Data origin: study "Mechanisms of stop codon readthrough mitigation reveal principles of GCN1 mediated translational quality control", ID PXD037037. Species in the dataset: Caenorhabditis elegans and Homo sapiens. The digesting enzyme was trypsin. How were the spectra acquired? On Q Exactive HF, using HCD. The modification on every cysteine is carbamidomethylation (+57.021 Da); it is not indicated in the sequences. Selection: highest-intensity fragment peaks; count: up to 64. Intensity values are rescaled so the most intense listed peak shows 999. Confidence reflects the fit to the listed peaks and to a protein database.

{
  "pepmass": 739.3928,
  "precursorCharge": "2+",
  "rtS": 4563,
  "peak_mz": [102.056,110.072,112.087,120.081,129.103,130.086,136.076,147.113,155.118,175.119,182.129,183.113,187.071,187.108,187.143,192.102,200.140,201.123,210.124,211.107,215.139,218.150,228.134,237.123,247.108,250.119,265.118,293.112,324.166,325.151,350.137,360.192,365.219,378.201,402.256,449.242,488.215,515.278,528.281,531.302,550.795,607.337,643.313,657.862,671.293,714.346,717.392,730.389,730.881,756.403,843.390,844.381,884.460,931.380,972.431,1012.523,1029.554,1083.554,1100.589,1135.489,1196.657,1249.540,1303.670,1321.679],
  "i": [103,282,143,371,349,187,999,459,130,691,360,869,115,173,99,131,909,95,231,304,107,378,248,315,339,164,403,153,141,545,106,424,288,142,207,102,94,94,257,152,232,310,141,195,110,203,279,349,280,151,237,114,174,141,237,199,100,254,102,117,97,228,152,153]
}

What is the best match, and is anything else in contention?
1. YTLAQQLEEARR (confidence 99%)

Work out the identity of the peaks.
[(136.076, "immonium Y"), (175.119, "y1"), (360.192, "b3-H2O"), (265.118, "b2"), (730.389, "p-H2O^2"), (247.108, "b2-H2O"), (237.123, "a2"), (607.337, "y10^2"), (730.881, "p-NH3^2"), (1083.554, "y9-NH3"), (550.795, "y9^2"), (402.256, "y3"), (1012.523, "y8-NH3"), (657.862, "y11^2"), (884.460, "y7-NH3"), (1303.670, "b11"), (531.302, "y4"), (756.403, "y6-NH3"), (112.087, "immonium R-NH3"), (378.201, "b3"), (643.313, "y5-NH3"), (215.139, "internal-TL"), (102.056, "immonium E"), (449.242, "b4"), (1100.589, "y9"), (1029.554, "y8"), (187.143, "internal-TL-CO"), (1196.657, "y10-NH3"), (515.278, "y8^2")]

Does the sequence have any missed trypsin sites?
missed=1; after R11.